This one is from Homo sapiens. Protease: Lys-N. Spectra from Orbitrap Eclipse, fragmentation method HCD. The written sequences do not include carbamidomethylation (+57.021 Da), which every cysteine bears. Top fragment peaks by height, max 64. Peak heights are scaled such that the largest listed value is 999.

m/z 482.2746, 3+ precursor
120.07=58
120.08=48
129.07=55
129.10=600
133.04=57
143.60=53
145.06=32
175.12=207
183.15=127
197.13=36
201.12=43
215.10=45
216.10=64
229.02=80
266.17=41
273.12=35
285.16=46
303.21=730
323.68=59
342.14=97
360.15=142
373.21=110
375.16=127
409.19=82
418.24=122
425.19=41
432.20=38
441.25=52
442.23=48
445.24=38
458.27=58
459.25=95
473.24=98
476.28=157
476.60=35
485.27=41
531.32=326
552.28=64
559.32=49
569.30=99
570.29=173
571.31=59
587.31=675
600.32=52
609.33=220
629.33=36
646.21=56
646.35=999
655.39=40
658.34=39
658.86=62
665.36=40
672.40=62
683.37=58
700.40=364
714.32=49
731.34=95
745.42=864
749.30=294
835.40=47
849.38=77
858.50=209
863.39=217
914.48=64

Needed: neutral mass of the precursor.
Result 1443.802 Da; calc: (m/z − 1.00728) × 3.

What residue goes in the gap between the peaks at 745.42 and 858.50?
The difference is 113.08, which corresponds to leucine or isoleucine (L/I), residue mass 113.08.

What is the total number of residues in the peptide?
Length: 13 residues.

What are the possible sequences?
KVSGSQIVDIDKR
Probability: 99%
Lower-ranked matches: none

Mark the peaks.
143.60	y2-NH3 2+
145.06	int SG
175.12	y1
215.10	int VD
216.10	int SQ
266.17	y4 2+
273.12	int GSQ
285.16	b6-H2O 2+
303.21	y2
323.68	y5 2+
360.15	int SGSQ
373.21	y6 2+
418.24	y3
441.25	b5-H2O
442.23	b5-NH3
459.25	b5
476.60	prec-NH3 3+
485.27	y8-NH3 2+
531.32	y4
559.32	a6
569.30	b6-H2O
570.29	b6-NH3
587.31	b6
600.32	y11-H2O 2+
609.33	y11 2+
646.35	y5
658.86	y12 2+
672.40	a7
683.37	b7-NH3
700.40	b7
745.42	y6
858.50	y7
914.48	b9

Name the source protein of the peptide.
Gamma-aminobutyric acid receptor-associated protein-like 2 (GABARAPL2, P60520), residues 35 to 47.

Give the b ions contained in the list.
b5, b6, b7 and b9.

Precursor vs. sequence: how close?
The calculated m/z is 482.2755, so the error is -1.8 ppm.